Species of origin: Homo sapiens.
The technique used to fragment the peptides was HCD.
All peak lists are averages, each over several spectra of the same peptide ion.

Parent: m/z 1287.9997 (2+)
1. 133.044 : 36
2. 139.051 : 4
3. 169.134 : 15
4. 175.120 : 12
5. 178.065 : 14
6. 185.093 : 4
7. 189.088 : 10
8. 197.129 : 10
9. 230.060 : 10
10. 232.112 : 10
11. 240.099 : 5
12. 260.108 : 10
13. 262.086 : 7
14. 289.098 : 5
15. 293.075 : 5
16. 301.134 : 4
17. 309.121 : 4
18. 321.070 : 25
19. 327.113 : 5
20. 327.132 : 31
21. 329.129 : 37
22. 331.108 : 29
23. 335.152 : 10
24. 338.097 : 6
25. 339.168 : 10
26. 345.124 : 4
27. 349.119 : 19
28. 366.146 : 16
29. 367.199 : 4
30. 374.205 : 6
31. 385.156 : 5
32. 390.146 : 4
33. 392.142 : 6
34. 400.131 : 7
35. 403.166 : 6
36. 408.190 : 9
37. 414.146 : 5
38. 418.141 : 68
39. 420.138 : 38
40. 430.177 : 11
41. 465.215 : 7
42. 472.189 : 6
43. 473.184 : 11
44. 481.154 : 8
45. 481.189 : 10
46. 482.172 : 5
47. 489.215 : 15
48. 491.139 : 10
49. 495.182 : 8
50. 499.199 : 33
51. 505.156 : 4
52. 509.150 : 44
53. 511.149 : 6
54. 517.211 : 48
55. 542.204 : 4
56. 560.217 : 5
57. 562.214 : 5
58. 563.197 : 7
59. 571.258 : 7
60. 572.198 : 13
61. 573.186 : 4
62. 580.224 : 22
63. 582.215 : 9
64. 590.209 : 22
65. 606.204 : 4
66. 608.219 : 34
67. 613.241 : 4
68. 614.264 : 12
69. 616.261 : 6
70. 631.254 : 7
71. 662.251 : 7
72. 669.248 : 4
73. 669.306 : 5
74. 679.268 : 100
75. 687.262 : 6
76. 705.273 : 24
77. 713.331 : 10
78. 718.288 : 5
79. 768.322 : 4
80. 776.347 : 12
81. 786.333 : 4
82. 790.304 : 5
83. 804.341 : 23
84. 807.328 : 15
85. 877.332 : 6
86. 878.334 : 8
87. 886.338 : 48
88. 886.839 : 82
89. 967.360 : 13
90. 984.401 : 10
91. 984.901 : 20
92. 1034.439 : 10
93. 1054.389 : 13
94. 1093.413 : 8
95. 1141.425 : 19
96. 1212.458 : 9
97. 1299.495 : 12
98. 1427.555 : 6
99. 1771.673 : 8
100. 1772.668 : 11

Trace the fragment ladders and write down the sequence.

Precursor m/z = 1287.9997, charge = 2+, neutral mass = 2573.985 Da.

y ladder (C-terminus first), start = water + proton (19.018):
y1 175.120: +156.102 = R
y? 335.152: +160.032 = a gap, perhaps C + G
y? 495.182: +160.030 = a gap, perhaps C + G
y? 582.215: +87.033 = S
y? 679.268: +97.053 = P
y? 807.328: +128.060 = Q
y? 967.360: +160.032 = a gap, perhaps C + G
y? 1054.389: +87.029 = S
y? 1141.425: +87.036 = S
y? 1212.458: +71.033 = A
y? 1299.495: +87.037 = S
y? 1427.555: +128.060 = a gap, perhaps Q, or A + G
y? 1771.673: +344.118 = an unread stretch
Difference between MH+ and the last y ion: 803.32 = an unread stretch

We read the b series from the N-terminus, starting from a proton (1.007):
b2 189.088: +188.081 = a gap, perhaps G + M, or S + T
b? 349.119: +160.031 = a gap, perhaps C + G
b? 509.150: +160.031 = a gap, perhaps C + G
b? 608.219: +99.069 = V
b? 705.273: +97.054 = P
b? 804.341: +99.068 = V

That gives (188.081 Da)(160.031 Da)(160.031 Da)VPV(344.118 Da)(128.060 Da)SASS(160.032 Da)QPS(160.030 Da)(160.032 Da)R; these steps do not settle the rest.

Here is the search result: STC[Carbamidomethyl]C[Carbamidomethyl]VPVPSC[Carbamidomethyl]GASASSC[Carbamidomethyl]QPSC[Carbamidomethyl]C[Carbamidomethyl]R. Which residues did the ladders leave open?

188.081 = ST (calculated 188.080)
160.031 = C[Carbamidomethyl] (calculated 160.031)
160.031 = C[Carbamidomethyl] (calculated 160.031)
344.118 = PSC[Carbamidomethyl] (calculated 344.115)
128.060 = GA (calculated 128.059)
160.032 = C[Carbamidomethyl] (calculated 160.031)
160.030 = C[Carbamidomethyl] (calculated 160.031)
160.032 = C[Carbamidomethyl] (calculated 160.031)
Total: 2573.985 Da calculated, 2573.985 Da from the precursor.

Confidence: 99%
Assigned peaks:
133.04: C(cam) immonium
175.12: y1
189.09: b2
289.10: internal-C[Carbamidomethyl]GA
327.11: internal-PSC[Carbamidomethyl]-H2O
331.11: b3-H2O
335.15: y2
345.12: internal-PSC[Carbamidomethyl]
349.12: b3
420.14: internal-C[Carbamidomethyl]C[Carbamidomethyl]V
473.18: internal-SC[Carbamidomethyl]QP
481.15: a4
491.14: b4-H2O
495.18: y3
505.16: internal-PSC[Carbamidomethyl]C[Carbamidomethyl]
509.15: b4
560.22: internal-PSC[Carbamidomethyl]GAS
580.22: a5
582.22: y4
590.21: b5-H2O
608.22: b5
679.27: y5
687.26: b6-H2O
705.27: b6
776.35: a7
786.33: b7-H2O
790.30: y6-NH3
804.34: b7
807.33: y6
877.33: y16-H2O++
886.34: y16++
886.84: y16++ isotope
967.36: y7
984.40: y18++
984.90: y18++ isotope
1054.39: y8
1141.43: y9
1212.46: y10
1299.50: y11
1427.56: y13
1771.67: y16
1772.67: y16 isotope